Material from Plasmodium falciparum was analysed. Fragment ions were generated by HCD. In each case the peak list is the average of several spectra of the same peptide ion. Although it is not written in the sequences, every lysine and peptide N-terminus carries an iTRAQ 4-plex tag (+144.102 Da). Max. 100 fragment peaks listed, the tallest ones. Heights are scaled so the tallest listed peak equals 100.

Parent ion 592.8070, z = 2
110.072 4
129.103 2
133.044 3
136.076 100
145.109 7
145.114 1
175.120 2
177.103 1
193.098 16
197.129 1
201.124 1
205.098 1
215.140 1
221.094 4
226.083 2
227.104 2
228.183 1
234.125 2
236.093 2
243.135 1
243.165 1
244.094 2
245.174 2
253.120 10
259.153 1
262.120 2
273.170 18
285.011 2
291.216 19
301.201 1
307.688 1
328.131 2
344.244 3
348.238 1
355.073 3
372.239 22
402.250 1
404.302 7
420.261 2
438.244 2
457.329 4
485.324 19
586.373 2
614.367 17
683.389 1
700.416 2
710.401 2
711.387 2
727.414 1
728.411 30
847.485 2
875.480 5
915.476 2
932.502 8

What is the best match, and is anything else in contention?
QVLENFGYA [99%]

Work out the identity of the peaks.
imm. Y at 136.076; b5 at 728.411; b2 at 372.239; b3 at 485.324; b1 at 273.170; b4 at 614.367; GY-CO internal at 193.098; y2 at 253.120; b7 at 932.502; intact tag at 145.109; b6 at 875.480; GY internal at 221.094; a3 at 457.329; a2 at 344.244; a6 at 847.485; b7-NH3 at 915.476; a5 at 700.416; b5-NH3 at 711.387; NF internal at 262.120; b5-H2O at 710.401; a1 at 245.174; EN-H2O internal at 226.083; a4 at 586.373; EN internal at 244.094; NF-CO internal at 234.125; FG internal at 205.098; LE internal at 243.135; LE-CO internal at 215.140; FG-CO internal at 177.103